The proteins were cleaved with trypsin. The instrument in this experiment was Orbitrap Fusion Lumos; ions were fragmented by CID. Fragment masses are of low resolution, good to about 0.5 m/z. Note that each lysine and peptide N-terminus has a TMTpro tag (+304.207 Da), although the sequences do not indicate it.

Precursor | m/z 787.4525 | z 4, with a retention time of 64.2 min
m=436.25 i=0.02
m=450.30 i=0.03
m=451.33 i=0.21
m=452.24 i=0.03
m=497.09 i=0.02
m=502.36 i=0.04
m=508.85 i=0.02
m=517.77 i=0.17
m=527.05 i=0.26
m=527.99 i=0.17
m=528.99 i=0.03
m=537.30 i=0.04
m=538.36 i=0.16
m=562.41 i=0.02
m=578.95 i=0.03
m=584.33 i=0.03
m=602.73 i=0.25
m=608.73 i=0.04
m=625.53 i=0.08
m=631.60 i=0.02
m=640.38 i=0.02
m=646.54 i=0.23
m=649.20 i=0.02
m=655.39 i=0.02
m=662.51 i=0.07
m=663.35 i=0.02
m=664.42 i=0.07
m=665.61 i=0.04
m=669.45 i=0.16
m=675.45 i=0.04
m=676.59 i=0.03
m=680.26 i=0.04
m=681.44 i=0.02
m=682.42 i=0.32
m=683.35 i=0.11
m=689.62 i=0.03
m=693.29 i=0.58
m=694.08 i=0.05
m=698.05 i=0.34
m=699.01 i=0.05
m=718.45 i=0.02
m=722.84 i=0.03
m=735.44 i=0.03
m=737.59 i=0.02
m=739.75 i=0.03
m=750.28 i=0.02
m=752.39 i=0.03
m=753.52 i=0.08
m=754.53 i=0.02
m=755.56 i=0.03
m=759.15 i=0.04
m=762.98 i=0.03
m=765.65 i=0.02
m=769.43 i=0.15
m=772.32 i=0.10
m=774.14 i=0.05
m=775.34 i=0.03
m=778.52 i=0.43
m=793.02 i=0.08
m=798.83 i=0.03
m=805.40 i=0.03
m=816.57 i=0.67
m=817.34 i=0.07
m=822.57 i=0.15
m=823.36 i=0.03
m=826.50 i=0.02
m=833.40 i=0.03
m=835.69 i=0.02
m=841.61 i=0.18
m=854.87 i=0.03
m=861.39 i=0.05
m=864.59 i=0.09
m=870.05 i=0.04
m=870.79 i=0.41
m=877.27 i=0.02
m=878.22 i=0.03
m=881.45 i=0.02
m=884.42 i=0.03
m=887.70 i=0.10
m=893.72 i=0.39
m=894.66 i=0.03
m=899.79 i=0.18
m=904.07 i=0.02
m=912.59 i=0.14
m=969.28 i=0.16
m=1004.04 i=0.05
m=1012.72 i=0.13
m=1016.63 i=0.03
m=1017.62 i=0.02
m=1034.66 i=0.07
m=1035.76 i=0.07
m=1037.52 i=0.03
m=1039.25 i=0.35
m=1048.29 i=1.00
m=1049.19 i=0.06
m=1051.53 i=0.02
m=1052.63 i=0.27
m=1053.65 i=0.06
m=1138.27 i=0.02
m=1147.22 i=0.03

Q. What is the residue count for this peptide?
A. Residue count: 24.

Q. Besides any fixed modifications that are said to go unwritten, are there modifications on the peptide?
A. No, nothing to report.

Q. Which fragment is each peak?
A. y1 451.33 | y8²⁺ 527.05 | y2 538.36 | y3 625.53 | y4 682.42 | y4+i 683.35 | y12²⁺ or b8²⁺ 698.05 | y5 753.52 | y5+i 754.53 | y17²⁺ or b13²⁺ 912.59 | b14²⁺ 969.28 | b15²⁺ 1012.72 | b16-H2O²⁺ 1039.25 | b16²⁺ 1048.29 | y8 1052.63 | y8+i 1053.65

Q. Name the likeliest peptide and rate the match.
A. FVAKPTAAPSSSALSAPTTAGSSK, secure, 99%

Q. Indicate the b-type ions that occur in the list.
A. b14, b15 and b16.

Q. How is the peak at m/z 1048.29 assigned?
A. m/z 1048.29: b16²⁺, the first 16 residues (FVAKPTAAPSSSALSA), charge 2+.

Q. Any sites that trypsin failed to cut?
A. None were missed.

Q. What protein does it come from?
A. Transcription elongation factor B polypeptide 3 (EloA, Q9VCP0), residues 314 to 337.